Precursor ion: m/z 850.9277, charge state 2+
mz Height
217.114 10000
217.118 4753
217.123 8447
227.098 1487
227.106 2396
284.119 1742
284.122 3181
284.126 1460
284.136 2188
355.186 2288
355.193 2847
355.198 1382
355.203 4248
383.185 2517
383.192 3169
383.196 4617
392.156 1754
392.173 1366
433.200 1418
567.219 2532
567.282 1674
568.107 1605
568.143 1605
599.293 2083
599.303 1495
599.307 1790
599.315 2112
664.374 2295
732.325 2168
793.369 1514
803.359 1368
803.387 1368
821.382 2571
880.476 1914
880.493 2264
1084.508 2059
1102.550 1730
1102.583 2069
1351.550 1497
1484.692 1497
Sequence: YLDEAASAPAIPEGVPT
Reliability: 90%
PTMs: none
Elemental formula: C76H117N17O27
Calculated monoisotopic mass: 1699.8305 Da
Mass error: +6.1 ppm
Matched intensity: 30%
Bonds covered: 4 of 16
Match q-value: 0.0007
Source protein: Charged multivesicular body protein 5 (CHMP5, Q9NZZ3)
Ions assigned: 217.118 y(2)+ | 599.303 y(6)+ | 880.476 y(9)+ | 392.173 b(3)+ | 821.382 b(8)+ | 1102.550 b(11)+ | 1484.692 b(15)+ | 355.198 y(4)-H2O+ | 732.325 b(7)-H2O+ | 803.359 b(8)-H2O+ | 1084.508 b(11)-H2O+ | 793.369 a(8)+ | 284.122 int PEG | 383.192 int PEGV

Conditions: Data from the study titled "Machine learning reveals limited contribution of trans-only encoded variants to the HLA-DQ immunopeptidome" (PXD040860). Species: Homo sapiens. The sample: run type: fraction series; strain: IHW09075; material: HLA-homozygous B lymphoblastoid cells; medium: RPMI with 15% fetal bovine serum and sodium pyruvate; extract: HLA-DQ-bound peptides (SPVL3 antibody affinity eluate); fraction: RP-HPLC fraction 21. No digest: the peptides were measured without adding a protease. The instrument was TripleTOF 5600.